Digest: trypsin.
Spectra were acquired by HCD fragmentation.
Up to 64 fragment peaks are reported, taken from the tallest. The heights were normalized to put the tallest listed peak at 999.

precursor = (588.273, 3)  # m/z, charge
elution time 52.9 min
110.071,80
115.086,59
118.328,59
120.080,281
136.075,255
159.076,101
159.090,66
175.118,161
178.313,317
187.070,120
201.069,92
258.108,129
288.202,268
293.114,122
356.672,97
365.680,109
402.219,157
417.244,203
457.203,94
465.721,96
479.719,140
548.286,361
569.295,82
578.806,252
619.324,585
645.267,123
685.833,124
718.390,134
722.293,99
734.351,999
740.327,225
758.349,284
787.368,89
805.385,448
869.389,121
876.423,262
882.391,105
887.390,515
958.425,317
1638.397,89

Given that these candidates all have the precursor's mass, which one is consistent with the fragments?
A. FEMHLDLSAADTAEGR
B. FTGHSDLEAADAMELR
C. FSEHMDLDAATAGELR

B = FTGHSDLEAADAMELR. Matches (b and y ions) = 1 for A, 13 for B and 4 for C.

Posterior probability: 0.99
Interpreted peaks: 734.351 -> y6 | 619.324 -> y5 | 887.390 -> b8 | 805.385 -> y7 | 548.286 -> y4 | 958.425 -> b9 | 758.349 -> b7 | 120.080 -> imm. F | 288.202 -> y2 | 876.423 -> y8 | 740.327 -> b7-H2O | 417.244 -> y3 | 175.118 -> y1 | 479.719 -> b9++ | 258.108 -> int AAD | 645.267 -> b6 | 869.389 -> b8-H2O | 187.070 -> int AD | 159.076 -> int TG | 787.368 -> y7-H2O | 110.071 -> imm. H